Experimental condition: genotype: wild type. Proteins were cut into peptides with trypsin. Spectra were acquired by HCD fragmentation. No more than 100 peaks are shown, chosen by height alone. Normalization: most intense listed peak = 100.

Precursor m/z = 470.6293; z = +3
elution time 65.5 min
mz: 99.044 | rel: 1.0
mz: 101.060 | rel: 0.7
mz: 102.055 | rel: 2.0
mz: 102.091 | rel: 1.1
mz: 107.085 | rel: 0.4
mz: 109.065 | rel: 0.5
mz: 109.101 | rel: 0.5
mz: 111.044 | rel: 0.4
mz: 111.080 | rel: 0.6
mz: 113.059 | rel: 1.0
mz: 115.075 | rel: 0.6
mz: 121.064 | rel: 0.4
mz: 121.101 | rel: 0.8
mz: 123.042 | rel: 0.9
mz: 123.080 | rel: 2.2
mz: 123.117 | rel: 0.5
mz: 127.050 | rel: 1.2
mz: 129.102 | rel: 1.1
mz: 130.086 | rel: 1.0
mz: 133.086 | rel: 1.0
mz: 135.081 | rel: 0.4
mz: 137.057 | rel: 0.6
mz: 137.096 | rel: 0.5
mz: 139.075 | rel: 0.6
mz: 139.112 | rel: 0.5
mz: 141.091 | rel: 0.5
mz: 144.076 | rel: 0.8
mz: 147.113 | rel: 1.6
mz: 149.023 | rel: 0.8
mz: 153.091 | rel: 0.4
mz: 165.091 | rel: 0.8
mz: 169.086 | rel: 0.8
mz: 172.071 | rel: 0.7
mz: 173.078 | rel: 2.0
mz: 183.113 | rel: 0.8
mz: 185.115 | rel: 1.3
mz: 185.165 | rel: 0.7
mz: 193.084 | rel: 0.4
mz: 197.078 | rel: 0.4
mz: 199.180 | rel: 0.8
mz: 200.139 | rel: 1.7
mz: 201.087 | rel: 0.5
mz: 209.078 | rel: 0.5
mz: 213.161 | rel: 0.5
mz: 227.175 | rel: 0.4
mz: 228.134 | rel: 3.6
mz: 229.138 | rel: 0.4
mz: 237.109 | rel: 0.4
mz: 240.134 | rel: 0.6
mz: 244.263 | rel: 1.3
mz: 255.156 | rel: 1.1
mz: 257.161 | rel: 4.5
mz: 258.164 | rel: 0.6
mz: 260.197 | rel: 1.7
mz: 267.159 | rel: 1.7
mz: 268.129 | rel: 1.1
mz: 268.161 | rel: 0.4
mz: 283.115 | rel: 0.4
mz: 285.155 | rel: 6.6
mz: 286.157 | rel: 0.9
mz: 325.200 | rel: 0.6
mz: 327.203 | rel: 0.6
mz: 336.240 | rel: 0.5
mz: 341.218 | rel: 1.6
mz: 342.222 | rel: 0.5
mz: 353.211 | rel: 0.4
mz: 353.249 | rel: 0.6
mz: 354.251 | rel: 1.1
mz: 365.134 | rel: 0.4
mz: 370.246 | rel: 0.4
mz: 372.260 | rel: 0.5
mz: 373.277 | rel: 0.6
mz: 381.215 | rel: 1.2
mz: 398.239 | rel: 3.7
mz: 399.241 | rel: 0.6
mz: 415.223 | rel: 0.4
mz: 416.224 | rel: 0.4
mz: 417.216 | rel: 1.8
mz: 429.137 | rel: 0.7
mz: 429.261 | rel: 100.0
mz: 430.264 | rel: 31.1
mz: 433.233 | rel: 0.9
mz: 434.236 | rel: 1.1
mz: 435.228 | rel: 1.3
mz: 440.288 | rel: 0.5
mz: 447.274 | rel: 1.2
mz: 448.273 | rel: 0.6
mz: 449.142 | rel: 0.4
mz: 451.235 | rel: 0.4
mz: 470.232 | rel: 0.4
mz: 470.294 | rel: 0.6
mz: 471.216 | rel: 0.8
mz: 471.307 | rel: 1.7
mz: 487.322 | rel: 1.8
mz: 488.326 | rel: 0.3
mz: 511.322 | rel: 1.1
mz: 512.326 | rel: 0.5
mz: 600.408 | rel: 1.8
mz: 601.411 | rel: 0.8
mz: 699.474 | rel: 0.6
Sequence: [Carbamidomethyl]-NLLLAEVINIIK (confidence 65%) / none of these (confidence 35%)
Measured neutral mass: 1408.866 Da
Assignments:
102.055  E immonium
129.102  y1-H2O
130.086  y1-NH3
144.076  a1
147.113  y1
172.071  b1
257.161  a2
258.164  a2 isotope
260.197  y2
268.129  b2-NH3
285.155  b2
286.157  b2 isotope
370.246  a3
373.277  y3
381.215  b3-NH3
398.239  b3
399.241  b3 isotope
487.322  y4
488.326  y4 isotope
511.322  b4
512.326  b4 isotope
600.408  y5
601.411  y5 isotope
699.474  y6